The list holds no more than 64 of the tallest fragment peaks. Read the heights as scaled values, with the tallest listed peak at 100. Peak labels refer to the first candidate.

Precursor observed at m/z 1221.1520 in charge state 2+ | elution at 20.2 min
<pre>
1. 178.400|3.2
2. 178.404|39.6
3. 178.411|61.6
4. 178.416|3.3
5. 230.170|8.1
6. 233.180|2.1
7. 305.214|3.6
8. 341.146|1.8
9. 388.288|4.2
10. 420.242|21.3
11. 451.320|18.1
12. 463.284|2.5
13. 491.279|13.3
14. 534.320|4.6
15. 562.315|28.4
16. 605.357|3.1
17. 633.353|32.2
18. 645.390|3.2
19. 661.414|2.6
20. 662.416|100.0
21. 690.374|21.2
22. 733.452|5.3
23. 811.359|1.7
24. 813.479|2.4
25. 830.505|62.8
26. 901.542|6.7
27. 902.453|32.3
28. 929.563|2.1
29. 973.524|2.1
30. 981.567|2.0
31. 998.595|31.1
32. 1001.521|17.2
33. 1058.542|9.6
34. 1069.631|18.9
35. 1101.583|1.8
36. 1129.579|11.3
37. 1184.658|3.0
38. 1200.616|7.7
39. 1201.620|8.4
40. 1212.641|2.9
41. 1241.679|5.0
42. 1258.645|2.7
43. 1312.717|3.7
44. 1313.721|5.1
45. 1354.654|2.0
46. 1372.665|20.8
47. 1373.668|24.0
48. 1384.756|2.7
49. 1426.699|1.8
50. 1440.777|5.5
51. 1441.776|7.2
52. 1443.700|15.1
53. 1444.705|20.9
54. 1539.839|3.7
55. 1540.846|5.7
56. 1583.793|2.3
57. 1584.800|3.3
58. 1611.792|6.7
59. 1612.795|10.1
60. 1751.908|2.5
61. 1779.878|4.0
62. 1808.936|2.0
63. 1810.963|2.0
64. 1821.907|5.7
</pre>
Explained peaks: 662.416 y3 | 830.505 y5 | 902.453 b7 | 633.353 b4 | 998.595 y7 | 562.315 b3 | 1373.668 b13 isotope | 420.242 b1 | 690.374 b5 | 1444.705 b14 isotope | 1372.665 b13 | 1069.631 y8 | 451.320 y1 | 1001.521 b8 | 1443.700 b14 | 491.279 b2 | 1129.579 b10 | 1612.795 b16 isotope | 1058.542 b9 | 1201.620 b11 isotope | 1200.616 b11 | 1441.776 y13 isotope | 901.542 y6 | 1611.792 b16 | 1540.846 y14 isotope | 1440.777 y13 | 733.452 y4 | 1313.721 y11 isotope | 1241.679 y10 | 534.320 a3 | 1779.878 b18 | 1312.717 y11 | 1539.839 y14 | 305.214 cleaved tag | 1584.800 a16 isotope | 645.390 y3-NH3 | 605.357 a4 | 1184.658 y9 | 1212.641 precursor-NH3^2+ | 463.284 a2 | 813.479 y5-NH3 | 1583.793 a16 | 973.524 a8 | 1354.654 b13-H2O | 981.567 y7-NH3 | 1808.936 y17 | 1101.583 a10 | 341.146 int. AGPD
Match: (tmtpro)-DAAAGPDVGAAGDAPAPAPNK(tmtpro) - 0.99
Formula: C93[13C]14H171N25[15N]4O35 | Precursor error: +2.1 ppm | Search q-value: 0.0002 | Measured neutral mass: 2440.289 Da

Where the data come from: Organism(s): Homo sapiens. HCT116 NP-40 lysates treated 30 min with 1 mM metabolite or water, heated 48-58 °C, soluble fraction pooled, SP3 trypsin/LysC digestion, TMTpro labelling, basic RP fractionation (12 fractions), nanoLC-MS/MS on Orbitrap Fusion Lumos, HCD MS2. Sample details: strain: HCT116; material: cell lysate; extract: soluble fraction after 48-58 °C heat gradient; multiplexed treatments: water control, O-acetyl-ADP-ribose, ADP-ribose, nicotinamide, NAD, AMP (1 mM each). The proteins had been digested by trypsin. Fragmentation: HCD; instrument: Orbitrap Fusion Lumos.